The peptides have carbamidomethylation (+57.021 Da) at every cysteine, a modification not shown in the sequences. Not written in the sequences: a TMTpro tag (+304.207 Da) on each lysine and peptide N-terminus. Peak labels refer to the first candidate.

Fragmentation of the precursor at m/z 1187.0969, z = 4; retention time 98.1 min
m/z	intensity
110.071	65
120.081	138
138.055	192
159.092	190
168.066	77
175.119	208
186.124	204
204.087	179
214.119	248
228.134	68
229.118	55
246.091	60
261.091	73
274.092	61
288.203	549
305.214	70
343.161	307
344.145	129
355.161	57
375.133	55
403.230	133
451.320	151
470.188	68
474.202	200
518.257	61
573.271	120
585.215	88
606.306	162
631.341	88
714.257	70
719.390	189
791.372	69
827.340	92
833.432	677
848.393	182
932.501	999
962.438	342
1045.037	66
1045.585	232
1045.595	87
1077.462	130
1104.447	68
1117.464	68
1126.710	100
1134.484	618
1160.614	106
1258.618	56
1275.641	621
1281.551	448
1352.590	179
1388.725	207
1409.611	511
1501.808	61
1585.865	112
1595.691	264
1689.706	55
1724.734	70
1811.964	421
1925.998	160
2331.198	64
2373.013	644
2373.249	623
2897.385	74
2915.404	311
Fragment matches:
451.320: y1
1126.710: y4
1585.865: y8
1811.964: y10
1925.998: y11
1045.037: y12 2+
2331.198: y14
2915.404: y19
606.306: b3
719.390: b4
833.432: b5
932.501: b6
1045.585: b7
1160.614: b8
1275.641: b9
1388.725: b10
1501.808: b11
2897.385: y19-H2O
1258.618: b9-NH3
344.145: internal LDD
355.161: internal PEQ
470.188: internal PEQD
585.215: internal PEQDD
714.257: internal PEQDDE
305.214: cleaved tag
Hits:
1. DGELNVLDDILTEVPEQDDELYNPESEQDKNEK: 99%
Modified residues: only the fixed ones; Molecular formula: C185[13C]21H325N43[15N]6O77; Precursor mass error: +0.8 ppm; Matched intensity: 40%; Bond coverage: 17 of 32; Residues the ladder does not order: D1-E3, T12-V14, P15-D19, E20-L21, P24-E25, S26-D29, K30-E32

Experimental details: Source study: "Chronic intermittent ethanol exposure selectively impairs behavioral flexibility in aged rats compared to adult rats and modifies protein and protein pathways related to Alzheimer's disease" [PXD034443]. organism=Rattus norvegicus. The sample: material: hippocampus; time: young adult (8 weeks old at start); tmt mix: ethanol gavage and water gavage rats; fraction: 10. Digested with trypsin. Measured on Q Exactive HF.